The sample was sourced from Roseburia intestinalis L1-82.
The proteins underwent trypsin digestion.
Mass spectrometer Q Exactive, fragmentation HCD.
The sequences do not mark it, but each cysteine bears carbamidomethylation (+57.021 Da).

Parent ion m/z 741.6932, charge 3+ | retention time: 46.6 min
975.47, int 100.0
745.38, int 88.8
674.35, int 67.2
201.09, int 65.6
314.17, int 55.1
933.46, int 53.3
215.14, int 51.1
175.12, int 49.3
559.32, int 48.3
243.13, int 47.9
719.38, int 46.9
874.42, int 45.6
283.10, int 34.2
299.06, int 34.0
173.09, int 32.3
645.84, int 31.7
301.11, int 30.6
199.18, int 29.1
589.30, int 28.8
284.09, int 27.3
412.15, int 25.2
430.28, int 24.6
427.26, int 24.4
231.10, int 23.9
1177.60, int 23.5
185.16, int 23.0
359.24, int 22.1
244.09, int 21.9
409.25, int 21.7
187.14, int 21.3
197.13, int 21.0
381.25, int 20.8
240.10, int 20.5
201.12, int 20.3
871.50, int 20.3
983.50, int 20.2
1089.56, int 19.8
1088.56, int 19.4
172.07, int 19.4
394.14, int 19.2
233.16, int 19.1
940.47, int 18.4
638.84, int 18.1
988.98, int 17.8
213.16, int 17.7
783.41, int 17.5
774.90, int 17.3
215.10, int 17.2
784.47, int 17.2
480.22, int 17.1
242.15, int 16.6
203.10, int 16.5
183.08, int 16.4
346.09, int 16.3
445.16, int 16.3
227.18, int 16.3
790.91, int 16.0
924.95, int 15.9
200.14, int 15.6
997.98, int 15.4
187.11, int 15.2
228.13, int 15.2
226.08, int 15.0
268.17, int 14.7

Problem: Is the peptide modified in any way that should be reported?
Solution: No, none to report.

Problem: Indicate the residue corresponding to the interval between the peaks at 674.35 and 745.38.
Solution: The peaks are 71.03 apart, matching alanine (A) with residue mass 71.04.

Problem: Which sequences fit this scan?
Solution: EALIVDDDYTITEADEAALR
Probability correct: 99%

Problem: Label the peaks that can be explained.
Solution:
y9: 975.47
y7: 745.38
y6: 674.35
b2: 201.09
b3: 314.17
y1: 175.12
y5: 559.32
y8: 874.42
a2: 173.09
y4: 430.28
b4: 427.26
y3: 359.24
b4-18: 409.25
y10 M+1: 1089.56
y10: 1088.56
b2-18: 183.08
internal-DDD: 346.09
internal-VDDD: 445.16